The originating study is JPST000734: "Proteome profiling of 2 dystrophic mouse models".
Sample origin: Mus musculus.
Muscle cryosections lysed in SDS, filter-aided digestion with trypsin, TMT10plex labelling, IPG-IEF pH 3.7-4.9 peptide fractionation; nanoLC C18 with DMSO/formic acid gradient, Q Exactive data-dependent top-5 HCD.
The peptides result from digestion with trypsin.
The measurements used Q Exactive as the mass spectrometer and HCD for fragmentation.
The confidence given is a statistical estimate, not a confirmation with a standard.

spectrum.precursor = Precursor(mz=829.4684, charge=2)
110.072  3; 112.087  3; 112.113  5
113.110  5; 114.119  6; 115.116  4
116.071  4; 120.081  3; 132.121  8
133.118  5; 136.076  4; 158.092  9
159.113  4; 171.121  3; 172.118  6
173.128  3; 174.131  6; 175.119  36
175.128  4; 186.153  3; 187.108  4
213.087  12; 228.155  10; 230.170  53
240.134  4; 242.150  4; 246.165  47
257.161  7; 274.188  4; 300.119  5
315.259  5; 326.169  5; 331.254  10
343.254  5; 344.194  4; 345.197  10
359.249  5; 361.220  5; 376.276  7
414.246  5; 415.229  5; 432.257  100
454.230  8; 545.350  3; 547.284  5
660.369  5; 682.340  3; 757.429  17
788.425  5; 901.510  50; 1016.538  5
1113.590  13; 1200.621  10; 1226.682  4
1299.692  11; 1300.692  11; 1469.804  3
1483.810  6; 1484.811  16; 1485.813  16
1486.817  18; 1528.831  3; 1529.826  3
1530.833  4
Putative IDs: no peptide assigned
Neutral mass: 1656.922 Da